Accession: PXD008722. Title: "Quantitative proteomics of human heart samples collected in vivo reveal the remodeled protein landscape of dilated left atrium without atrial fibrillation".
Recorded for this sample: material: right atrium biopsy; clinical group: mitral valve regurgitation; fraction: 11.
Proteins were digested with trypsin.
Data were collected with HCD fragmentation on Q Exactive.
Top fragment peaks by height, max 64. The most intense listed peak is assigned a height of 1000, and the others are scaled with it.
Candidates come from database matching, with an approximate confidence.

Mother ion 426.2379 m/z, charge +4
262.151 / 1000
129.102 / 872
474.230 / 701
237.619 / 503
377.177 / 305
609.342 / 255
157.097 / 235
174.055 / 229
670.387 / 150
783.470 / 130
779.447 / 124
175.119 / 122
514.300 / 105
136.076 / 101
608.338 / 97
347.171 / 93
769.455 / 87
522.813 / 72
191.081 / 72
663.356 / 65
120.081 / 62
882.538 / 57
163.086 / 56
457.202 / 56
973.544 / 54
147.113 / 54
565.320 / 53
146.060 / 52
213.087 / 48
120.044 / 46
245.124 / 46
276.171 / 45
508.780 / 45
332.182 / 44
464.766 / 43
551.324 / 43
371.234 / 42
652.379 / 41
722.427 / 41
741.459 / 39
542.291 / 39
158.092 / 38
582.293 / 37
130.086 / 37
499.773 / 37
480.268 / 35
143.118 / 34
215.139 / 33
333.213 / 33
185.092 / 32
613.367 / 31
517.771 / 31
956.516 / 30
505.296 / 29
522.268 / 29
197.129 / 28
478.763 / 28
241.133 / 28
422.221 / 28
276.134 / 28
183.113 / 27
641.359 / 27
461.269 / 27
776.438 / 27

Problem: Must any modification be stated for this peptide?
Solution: Yes, the peptide carries oxidation to kynurenine on W3.

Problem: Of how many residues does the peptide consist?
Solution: The peptide is 15 residues long.

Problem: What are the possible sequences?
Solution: GVW(+3.99)LKNGKELVPDSR (very likely)

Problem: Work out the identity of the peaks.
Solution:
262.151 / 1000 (y2)
129.102 / 872 (a2)
474.230 / 701 (y4)
237.619 / 503 (y4^2+)
377.177 / 305 (y3)
609.342 / 255 (unassigned)
157.097 / 235 (b2)
174.055 / 229 (unassigned)
670.387 / 150 (unassigned)
783.470 / 130 (unassigned)
779.447 / 124 (unassigned)
175.119 / 122 (y1)
514.300 / 105 (unassigned)
136.076 / 101 (unassigned)
608.338 / 97 (unassigned)
347.171 / 93 (b3)
769.455 / 87 (unassigned)
522.813 / 72 (unassigned)
191.081 / 72 (unassigned)
663.356 / 65 (unassigned)
120.081 / 62 (unassigned)
882.538 / 57 (unassigned)
163.086 / 56 (unassigned)
457.202 / 56 (y4-17)
973.544 / 54 (unassigned)
147.113 / 54 (unassigned)
565.320 / 53 (b10^2+)
146.060 / 52 (unassigned)
213.087 / 48 (int(PD))
120.044 / 46 (unassigned)
245.124 / 46 (y2-17)
276.171 / 45 (unassigned)
508.780 / 45 (b9^2+)
332.182 / 44 (unassigned)
464.766 / 43 (unassigned)
551.324 / 43 (unassigned)
371.234 / 42 (unassigned)
652.379 / 41 (unassigned)
722.427 / 41 (unassigned)
741.459 / 39 (unassigned)
542.291 / 39 (unassigned)
158.092 / 38 (y1-17)
582.293 / 37 (unassigned)
130.086 / 37 (unassigned)
499.773 / 37 (b9-18^2+)
480.268 / 35 (unassigned)
143.118 / 34 (unassigned)
215.139 / 33 (unassigned)
333.213 / 33 (unassigned)
185.092 / 32 (int(PD-28))
613.367 / 31 (unassigned)
517.771 / 31 (unassigned)
956.516 / 30 (unassigned)
505.296 / 29 (unassigned)
522.268 / 29 (unassigned)
197.129 / 28 (int(VP))
478.763 / 28 (unassigned)
241.133 / 28 (unassigned)
422.221 / 28 (unassigned)
276.134 / 28 (unassigned)
183.113 / 27 (unassigned)
641.359 / 27 (unassigned)
461.269 / 27 (unassigned)
776.438 / 27 (unassigned)

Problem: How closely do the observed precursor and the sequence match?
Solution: Expected m/z 426.2375; deviation +0.9 ppm.

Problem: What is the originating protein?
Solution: Myosin-binding protein C, cardiac-type (MYBPC3, Q14896), residues 575 to 589.